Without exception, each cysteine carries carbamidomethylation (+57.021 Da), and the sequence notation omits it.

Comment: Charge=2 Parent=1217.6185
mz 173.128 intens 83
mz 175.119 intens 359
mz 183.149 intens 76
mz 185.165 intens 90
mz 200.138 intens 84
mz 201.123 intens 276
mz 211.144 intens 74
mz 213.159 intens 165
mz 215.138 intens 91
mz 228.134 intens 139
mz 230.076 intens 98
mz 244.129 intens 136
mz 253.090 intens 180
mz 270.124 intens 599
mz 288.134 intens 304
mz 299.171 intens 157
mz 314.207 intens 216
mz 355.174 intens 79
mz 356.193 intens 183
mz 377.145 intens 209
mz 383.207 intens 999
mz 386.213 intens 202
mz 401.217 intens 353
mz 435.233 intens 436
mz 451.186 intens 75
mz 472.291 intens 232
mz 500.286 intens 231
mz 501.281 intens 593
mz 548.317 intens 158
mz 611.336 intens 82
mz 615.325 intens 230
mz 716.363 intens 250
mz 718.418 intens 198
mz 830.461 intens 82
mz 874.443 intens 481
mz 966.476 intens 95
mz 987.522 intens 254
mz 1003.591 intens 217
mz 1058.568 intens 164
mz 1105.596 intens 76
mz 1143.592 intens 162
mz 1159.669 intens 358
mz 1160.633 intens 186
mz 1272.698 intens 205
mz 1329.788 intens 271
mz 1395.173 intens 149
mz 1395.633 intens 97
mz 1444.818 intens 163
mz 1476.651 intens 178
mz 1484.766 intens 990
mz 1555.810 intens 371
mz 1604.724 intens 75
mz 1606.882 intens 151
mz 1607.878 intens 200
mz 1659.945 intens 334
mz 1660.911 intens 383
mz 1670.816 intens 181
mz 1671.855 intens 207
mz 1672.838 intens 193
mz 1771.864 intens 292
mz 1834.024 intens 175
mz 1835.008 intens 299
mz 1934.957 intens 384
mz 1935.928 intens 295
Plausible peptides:
  WTLVYTDAPDITALGTTNPWAK 99%
Precursor mass error: +0.3 ppm
Intensity explained: 54%
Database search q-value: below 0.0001
Protein match: Plastid lipid-associated protein/fibrillin conserved domain-containing protein (PTTT1_LOCUS49506, A0A8J9TF31)
Location: 155-176
Fragment matches: 185.17 = int(LV-CO), 200.14 = y2-H2O, 201.12 = y2-NH3, 213.16 = int(LV), 215.14 = int(TL), 270.12 = b2-H2O, 288.13 = b2, 314.21 = int(TLV), 355.17 = int(PWA), 383.21 = b3-H2O, 401.22 = b3, 472.29 = a4, 500.29 = b4, 501.28 = y4, 611.34 = int(PDITAL), 615.33 = y5, 716.36 = y6, 874.44 = y8, 987.52 = y9, 1058.57 = y10, 1272.70 = y12, 1484.77 = y14, 1555.81 = y15, 1670.82 = y16, 1771.86 = y17, 1934.96 = y18

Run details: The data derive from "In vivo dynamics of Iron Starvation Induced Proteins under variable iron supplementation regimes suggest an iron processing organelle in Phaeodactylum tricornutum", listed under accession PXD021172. Sampled organism(s): Phaeodactylum tricornutum. Recorded for this sample: material: cells. Digest: trypsin. Acquisition instrument: Q Exactive Plus.